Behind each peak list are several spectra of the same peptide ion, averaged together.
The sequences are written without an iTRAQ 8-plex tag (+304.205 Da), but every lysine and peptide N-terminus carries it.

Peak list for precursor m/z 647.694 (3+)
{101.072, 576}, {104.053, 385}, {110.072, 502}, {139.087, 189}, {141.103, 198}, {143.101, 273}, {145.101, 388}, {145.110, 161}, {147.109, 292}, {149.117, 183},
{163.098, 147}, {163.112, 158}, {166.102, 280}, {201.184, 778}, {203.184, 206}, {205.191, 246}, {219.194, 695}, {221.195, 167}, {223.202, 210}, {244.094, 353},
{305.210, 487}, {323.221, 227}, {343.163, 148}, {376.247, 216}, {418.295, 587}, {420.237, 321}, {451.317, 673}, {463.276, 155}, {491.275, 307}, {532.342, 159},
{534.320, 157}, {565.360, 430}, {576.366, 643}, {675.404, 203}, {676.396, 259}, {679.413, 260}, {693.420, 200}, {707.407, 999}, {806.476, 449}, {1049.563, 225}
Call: LTGMVQDAQQNK 99%
Modified residues: only the fixed ones
Formula: C68[13C]14H141N23[15N]2O26S
Monoisotopic mass: 1940.0611 Da
Cleavages seen: 8 of 11
Protein: Glycerophosphodiester phosphodiesterase, periplasmic (glpQ, P09394)
Position in protein: 296-307
Taxon: Escherichia coli
Assigned peaks: 101.07 is imm(Q), 104.05 is imm(M), 305.21 is tag ion, 343.16 is internal VQD, 418.30 is b1, 451.32 is y1, 565.36 is y2, 576.37 is b3, 675.40 is y3-H2O, 676.40 is y3-NH3, 679.41 is a4, 693.42 is y3, 707.41 is b4, 806.48 is b5, 1049.56 is b7

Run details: Sample: Escherichia coli. The fragmentation method was HCD.